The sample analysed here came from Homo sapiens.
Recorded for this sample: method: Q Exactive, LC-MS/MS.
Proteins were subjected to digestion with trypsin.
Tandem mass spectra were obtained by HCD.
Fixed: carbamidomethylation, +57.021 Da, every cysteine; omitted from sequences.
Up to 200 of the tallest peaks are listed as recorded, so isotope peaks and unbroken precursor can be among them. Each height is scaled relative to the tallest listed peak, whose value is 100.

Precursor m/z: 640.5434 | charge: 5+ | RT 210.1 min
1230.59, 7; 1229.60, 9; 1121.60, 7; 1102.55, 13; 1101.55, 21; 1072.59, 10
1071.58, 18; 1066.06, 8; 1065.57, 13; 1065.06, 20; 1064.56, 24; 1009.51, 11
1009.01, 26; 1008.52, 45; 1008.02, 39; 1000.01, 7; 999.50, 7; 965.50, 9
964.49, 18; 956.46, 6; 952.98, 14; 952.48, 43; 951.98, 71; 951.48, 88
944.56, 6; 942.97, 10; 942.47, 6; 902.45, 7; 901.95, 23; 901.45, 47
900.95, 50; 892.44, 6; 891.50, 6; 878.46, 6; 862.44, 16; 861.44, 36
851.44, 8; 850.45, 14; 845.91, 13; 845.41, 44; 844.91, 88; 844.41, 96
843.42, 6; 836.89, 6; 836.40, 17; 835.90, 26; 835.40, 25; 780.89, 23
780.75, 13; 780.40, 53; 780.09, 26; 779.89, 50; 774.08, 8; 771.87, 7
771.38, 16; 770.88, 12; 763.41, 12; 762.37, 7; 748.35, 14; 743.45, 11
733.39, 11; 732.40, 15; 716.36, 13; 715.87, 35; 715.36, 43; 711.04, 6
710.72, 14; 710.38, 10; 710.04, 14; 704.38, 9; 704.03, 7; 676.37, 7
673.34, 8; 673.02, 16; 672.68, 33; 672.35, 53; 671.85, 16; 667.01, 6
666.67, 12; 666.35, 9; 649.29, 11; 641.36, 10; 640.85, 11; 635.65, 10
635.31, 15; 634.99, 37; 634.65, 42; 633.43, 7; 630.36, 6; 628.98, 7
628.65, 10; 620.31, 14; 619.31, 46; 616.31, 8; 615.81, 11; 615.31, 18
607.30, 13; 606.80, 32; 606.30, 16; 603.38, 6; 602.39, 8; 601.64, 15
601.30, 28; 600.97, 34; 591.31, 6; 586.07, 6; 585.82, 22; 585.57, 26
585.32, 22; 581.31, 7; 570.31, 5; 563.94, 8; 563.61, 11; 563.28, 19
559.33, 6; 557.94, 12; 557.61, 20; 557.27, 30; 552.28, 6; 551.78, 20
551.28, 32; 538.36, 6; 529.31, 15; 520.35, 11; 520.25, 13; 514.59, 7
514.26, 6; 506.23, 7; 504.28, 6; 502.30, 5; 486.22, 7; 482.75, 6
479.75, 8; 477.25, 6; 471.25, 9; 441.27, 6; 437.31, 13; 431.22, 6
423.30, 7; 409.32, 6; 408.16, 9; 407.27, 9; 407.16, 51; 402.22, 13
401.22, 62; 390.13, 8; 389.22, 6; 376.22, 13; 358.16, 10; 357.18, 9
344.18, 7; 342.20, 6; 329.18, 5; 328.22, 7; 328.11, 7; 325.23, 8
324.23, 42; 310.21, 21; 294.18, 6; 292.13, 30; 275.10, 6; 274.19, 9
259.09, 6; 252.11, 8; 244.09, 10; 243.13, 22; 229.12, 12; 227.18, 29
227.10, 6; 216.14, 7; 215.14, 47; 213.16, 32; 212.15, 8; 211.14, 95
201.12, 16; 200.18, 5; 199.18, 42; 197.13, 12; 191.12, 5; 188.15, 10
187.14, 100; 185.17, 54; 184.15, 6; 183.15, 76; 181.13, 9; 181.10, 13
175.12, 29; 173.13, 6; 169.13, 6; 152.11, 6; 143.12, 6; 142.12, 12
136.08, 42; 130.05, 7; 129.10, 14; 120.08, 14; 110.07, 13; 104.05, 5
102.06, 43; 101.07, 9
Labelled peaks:
ion	m/z
y1 +R	175.12
y3 +PE	401.22
y4 +K	529.31
y5 +F	676.37
y6 +S	763.41
y7 +S	850.45
y8 +N	964.49
y8++	482.75
y9 +H	1101.55
y9++	551.28
y10 +Q	1229.60
y10++	615.31
y11++ +I	671.85
y12++ +S	715.36
y12+++	477.25
y13++ +E	779.89
y14++ +E	844.41
y14+++	563.28
y15++ +I	900.95
y15+++	600.97
y16++ +T	951.48
y16+++	634.65
y17++ +L	1008.02
y17+++	672.35
y18++ +I	1064.56
y18+++	710.04
y20+++ +PL	780.09
b2 +IV	213.16
b3 +Y	376.22
b4 +Q	504.28
b5 +D	619.31
b6 +L	732.40
b7 +E	861.44
b9 +PL	1071.58
y10-H2O++	606.30
y10-NH3++	606.80
y13-H2O++	770.88
y13-NH3++	771.38
y14-H2O++	835.40
y15-NH3++	892.44
y16-H2O++	942.47
y16-NH3++	942.97
y17-NH3++	999.50
b5-H2O	601.30
b7-H2O	843.42
a2	185.17
a5	591.31
SI-CO internal	173.13
PL-CO internal	183.15
LT-CO internal	187.14
LT-H2O internal	197.13
LI-CO internal	199.18
SI internal	201.12
PL internal	211.14
LT internal	215.14
EP internal	227.10
LI internal	227.18
DL internal	229.12
LE internal	243.13
QD internal	244.09
HN internal	252.11
EE internal	259.09
YQ internal	292.13
ILT-H2O internal	310.21
PLI internal	324.23
ILT internal	328.22
SIQ internal	329.18
TIE internal	344.18
QDL internal	357.18
DLE internal	358.16
YQD internal	407.16
PLIL internal	437.31
QDLE internal	486.22
VYQD internal	506.23
YQDL internal	520.25
PLILT internal	538.36
immonium Q	101.07
immonium E	102.06
immonium H	110.07
immonium F	120.08
immonium Y	136.08
PL-CO internal iso1	184.15
LT-CO internal iso1	188.15
LI-CO internal iso1	200.18
PL internal iso1	212.15
LT internal iso1	216.14
PLI internal iso1	325.23
y3 iso1	402.22
YQD internal iso1	408.16
y9++ iso1	551.78
y9++ iso2	552.28
y14+++ iso1	563.61
y14+++ iso2	563.94
y10-NH3++ iso1	607.30
y10++ iso1	615.81
y10++ iso2	616.31
b5 iso1	620.31
y16+++ iso1	634.99
y16+++ iso2	635.31
y16+++ iso3	635.65
y17+++ iso1	672.68
y17+++ iso2	673.02
y18+++ iso1	710.38
y18+++ iso2	710.72
y18+++ iso3	711.04
y12++ iso1	715.87
y13-NH3++ iso1	771.87
y14-H2O++ iso1	835.90
y14-H2O++ iso2	836.40
y14-H2O++ iso3	836.89
y14++ iso1	844.91
y14++ iso2	845.41
y14++ iso3	845.91
b7 iso1	862.44
y15++ iso1	901.45
y15++ iso2	901.95
y15++ iso3	902.45
y16++ iso1	951.98
y16++ iso2	952.48
y16++ iso3	952.98
y8 iso1	965.50
y17-NH3++ iso1	1000.01
y17++ iso1	1008.52
y17++ iso2	1009.01
y17++ iso3	1009.51
y18++ iso1	1065.06
y18++ iso2	1065.57
y9 iso1	1102.55
y10 iso1	1230.59
Plausible peptides:
- IVYQDLEPLILTIEESIQHNSSFKPER: 0.99
Modified residues: none | Chemical formula: C144H228N36O46 | Matched intensity: 80% | Bonds covered: 23 of 26 | Residues the ladder does not order: I1-V2, P8-L9, P25-E26